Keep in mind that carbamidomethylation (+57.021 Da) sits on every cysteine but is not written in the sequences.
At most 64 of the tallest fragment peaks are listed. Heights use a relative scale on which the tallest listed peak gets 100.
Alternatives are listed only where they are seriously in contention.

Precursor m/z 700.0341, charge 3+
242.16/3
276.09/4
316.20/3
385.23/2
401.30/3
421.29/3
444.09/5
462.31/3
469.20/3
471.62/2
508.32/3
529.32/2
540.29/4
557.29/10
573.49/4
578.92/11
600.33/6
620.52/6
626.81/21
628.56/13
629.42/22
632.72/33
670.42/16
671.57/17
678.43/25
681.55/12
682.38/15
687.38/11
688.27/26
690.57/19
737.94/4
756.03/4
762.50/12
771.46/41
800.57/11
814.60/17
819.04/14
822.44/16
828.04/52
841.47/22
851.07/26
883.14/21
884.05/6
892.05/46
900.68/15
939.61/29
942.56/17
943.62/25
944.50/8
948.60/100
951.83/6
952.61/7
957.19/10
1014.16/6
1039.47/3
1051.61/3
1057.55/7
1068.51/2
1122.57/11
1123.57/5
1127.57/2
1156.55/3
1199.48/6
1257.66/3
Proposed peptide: AMLQLLQDKDTYSW[Dioxidation]LLK
Confidence: 85%
Molecular formula: C95H152N22O29S
Theoretical neutral mass: 2097.0816 Da
Bond coverage: 10 of 16
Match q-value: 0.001
Protein match: Interferon-induced GTP-binding protein Mx1 (MX1, P20591)
Residues: 615-631
Protein's organism: Homo sapiens
Neutral mass: 2097.080 Da
Stretches of unproven order: Q7-K9, S13-K17
Assignments:
242.16	y2-H2O
316.20	b3
421.29	y6^2+
444.09	b4
540.29	b5-NH3
557.29	b5
578.92	b10^2+
620.52	b11-H2O^2+
629.42	b11^2+
632.72	y15^3+
670.42	b6
678.43	y5
762.50	y12-H2O^2+
771.46	y12^2+
819.04	y13-H2O^2+
828.04	y13^2+
841.47	y6
883.14	y14-H2O^2+
892.05	y14^2+
939.61	y15-H2O^2+
942.56	y7
948.60	y15^2+
1014.16	y16^2+
1057.55	y8
1156.55	b10
1257.66	b11

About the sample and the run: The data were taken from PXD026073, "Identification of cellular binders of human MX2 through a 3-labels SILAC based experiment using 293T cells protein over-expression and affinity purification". The specimen is from Homo sapiens. Sample details: strain: 293T; material: cell lysate; extract: streptavidin affinity purification. The proteins underwent trypsin digestion. Mass spectrometer: LTQ Orbitrap Velos. MS2 resolution: low (0.5 m/z tolerance).